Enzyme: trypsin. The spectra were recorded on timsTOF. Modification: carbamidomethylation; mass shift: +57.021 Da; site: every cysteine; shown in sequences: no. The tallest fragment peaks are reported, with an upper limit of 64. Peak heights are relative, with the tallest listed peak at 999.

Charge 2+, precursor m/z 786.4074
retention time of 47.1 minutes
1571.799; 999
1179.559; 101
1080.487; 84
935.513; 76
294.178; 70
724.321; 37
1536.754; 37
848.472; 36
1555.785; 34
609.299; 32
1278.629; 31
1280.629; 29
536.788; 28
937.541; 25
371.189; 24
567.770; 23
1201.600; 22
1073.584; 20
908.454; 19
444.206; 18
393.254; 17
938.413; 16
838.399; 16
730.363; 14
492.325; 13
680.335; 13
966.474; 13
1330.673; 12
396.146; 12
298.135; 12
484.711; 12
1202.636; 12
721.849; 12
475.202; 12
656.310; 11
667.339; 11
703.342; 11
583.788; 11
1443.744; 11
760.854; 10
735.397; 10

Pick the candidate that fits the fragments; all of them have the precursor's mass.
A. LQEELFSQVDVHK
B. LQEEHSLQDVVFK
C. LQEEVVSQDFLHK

The answer is LQEEHSLQDVVFK, option B.

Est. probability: 0.99
Peak identities: y2+ at 294.178, b3+ at 371.189, y3+ at 393.254, internal EEH at 396.146, internal SLQD at 444.206, y4+ at 492.325, y9++ at 536.788, b6+ at 724.321, y6+ at 735.397, y7+ at 848.472, y8+ at 935.513, b9+ at 1080.487, b10+ at 1179.559, y10+ at 1201.600, b11+ at 1278.629, y11+ at 1330.673, prec+ at 1571.799